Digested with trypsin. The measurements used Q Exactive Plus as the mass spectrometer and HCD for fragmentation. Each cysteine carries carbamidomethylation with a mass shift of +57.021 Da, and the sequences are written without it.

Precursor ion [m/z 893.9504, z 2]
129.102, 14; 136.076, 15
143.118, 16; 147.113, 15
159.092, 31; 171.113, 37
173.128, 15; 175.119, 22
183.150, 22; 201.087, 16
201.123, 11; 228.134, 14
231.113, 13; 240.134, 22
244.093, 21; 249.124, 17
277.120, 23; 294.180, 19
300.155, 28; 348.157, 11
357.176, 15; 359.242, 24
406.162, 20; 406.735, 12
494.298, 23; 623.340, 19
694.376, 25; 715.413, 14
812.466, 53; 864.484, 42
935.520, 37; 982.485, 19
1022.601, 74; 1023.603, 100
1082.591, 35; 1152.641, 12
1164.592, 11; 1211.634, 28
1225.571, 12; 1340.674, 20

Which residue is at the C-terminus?
Lysine (K)

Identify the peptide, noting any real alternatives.
1) VAEFEEFAGLAESIFK - 99%

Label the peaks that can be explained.
864.484 [y8] | 171.113 [b2] | 935.520 [y9] | 1082.591 [y10] | 1211.634 [y11] | 300.155 [b3] | 694.376 [y6] | 494.298 [y4] | 1340.674 [y12] | 406.162 [internal EFE] | 623.340 [y5] | 294.180 [y2] | 143.118 [a2] | 147.113 [y1] | 129.102 [y1-H2O] | 348.157 [internal AEF]

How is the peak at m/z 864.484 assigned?
What appears at m/z 864.484 is y8, namely the last 8 residues (GLAESIFK), charge 1+.

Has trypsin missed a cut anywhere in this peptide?
None present.